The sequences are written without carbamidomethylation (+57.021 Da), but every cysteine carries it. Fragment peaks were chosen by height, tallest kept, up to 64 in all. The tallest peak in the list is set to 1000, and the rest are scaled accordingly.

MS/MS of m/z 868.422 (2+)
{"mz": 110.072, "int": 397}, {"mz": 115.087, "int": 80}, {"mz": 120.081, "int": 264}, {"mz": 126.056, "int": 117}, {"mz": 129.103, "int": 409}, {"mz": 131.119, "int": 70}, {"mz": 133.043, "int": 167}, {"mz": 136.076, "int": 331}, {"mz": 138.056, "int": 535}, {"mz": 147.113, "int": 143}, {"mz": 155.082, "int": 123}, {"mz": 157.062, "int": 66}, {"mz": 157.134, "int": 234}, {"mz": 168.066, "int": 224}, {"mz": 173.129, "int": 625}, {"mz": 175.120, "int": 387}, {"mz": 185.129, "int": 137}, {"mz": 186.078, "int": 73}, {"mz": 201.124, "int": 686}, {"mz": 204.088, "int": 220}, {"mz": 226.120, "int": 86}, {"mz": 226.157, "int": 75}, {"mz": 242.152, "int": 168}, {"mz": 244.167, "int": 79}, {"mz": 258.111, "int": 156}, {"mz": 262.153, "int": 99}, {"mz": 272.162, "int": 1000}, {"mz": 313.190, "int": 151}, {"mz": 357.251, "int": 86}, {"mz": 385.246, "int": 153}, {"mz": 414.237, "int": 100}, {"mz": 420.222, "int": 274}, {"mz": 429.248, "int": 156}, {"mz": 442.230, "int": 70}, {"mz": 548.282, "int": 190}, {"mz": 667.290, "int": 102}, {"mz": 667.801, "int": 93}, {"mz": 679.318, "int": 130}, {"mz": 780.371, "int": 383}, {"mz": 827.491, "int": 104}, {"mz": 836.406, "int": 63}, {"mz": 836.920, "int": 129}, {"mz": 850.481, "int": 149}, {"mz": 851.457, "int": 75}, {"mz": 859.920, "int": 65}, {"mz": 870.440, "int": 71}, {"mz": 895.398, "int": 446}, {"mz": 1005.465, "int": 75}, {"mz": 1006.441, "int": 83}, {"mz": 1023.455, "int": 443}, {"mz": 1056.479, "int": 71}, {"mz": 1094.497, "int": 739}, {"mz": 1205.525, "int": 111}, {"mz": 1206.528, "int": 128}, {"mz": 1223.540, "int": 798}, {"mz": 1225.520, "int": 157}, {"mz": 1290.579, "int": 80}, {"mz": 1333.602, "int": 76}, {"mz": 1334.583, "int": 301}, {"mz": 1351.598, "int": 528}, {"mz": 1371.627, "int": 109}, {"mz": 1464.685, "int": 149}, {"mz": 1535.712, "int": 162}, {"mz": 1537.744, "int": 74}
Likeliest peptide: TVALQEAQDTMQGTSR
Confidence: 0.99
Formula: C69H118N22O28S | Matched intensity: 63% | Backbone bonds with an ion: 13 of 15 | Taxon: Homo sapiens | Measured neutral mass: 1734.829 Da | Cleavage: one end was not made by the enzyme | Order not fixed by the main ion series: T1-V2, G13-T14
Peak annotations:
{"mz": 110.072, "int": 397} [?], {"mz": 115.087, "int": 80} [?], {"mz": 120.081, "int": 264} [?], {"mz": 126.056, "int": 117} [?], {"mz": 129.103, "int": 409} [?], {"mz": 131.119, "int": 70} [?], {"mz": 133.043, "int": 167} [?], {"mz": 136.076, "int": 331} [?], {"mz": 138.056, "int": 535} [?], {"mz": 147.113, "int": 143} [?], {"mz": 155.082, "int": 123} [?], {"mz": 157.062, "int": 66} [?], {"mz": 157.134, "int": 234} [internal AL-28], {"mz": 168.066, "int": 224} [?], {"mz": 173.129, "int": 625} [a2], {"mz": 175.120, "int": 387} [y1], {"mz": 185.129, "int": 137} [internal AL], {"mz": 186.078, "int": 73} [?], {"mz": 201.124, "int": 686} [b2], {"mz": 204.088, "int": 220} [?], {"mz": 226.120, "int": 86} [?], {"mz": 226.157, "int": 75} [?], {"mz": 242.152, "int": 168} [internal LQ], {"mz": 244.167, "int": 79} [a3], {"mz": 258.111, "int": 156} [internal QE], {"mz": 262.153, "int": 99} [y2], {"mz": 272.162, "int": 1000} [b3], {"mz": 313.190, "int": 151} [internal ALQ], {"mz": 357.251, "int": 86} [a4], {"mz": 385.246, "int": 153} [b4], {"mz": 414.237, "int": 100} [?], {"mz": 420.222, "int": 274} [y4], {"mz": 429.248, "int": 156} [?], {"mz": 442.230, "int": 70} [internal ALQE], {"mz": 548.282, "int": 190} [y5], {"mz": 667.290, "int": 102} [?], {"mz": 667.801, "int": 93} [?], {"mz": 679.318, "int": 130} [y6], {"mz": 780.371, "int": 383} [y7], {"mz": 827.491, "int": 104} [?], {"mz": 836.406, "int": 63} [?], {"mz": 836.920, "int": 129} [?], {"mz": 850.481, "int": 149} [?], {"mz": 851.457, "int": 75} [?], {"mz": 859.920, "int": 65} [?], {"mz": 870.440, "int": 71} [?], {"mz": 895.398, "int": 446} [y8], {"mz": 1005.465, "int": 75} [?], {"mz": 1006.441, "int": 83} [?], {"mz": 1023.455, "int": 443} [y9], {"mz": 1056.479, "int": 71} [?], {"mz": 1094.497, "int": 739} [y10], {"mz": 1205.525, "int": 111} [y11-18], {"mz": 1206.528, "int": 128} [y11-18 M+1], {"mz": 1223.540, "int": 798} [y11], {"mz": 1225.520, "int": 157} [?], {"mz": 1290.579, "int": 80} [?], {"mz": 1333.602, "int": 76} [?], {"mz": 1334.583, "int": 301} [y12-17], {"mz": 1351.598, "int": 528} [y12], {"mz": 1371.627, "int": 109} [?], {"mz": 1464.685, "int": 149} [y13], {"mz": 1535.712, "int": 162} [y14], {"mz": 1537.744, "int": 74} [?]

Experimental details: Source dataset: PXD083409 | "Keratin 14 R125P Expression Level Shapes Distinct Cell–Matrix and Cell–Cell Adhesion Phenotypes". This sample is of Homo sapiens origin. Recorded for this sample: material: integrin adhesion complexes from keratinocytes; time: 72 h culture; extract: DTBP-crosslinked integrin adhesion complex isolation, in-gel trypsin digestion. The digestion used trypsin. The mass spectrometer used for acquisition was Q Exactive HF.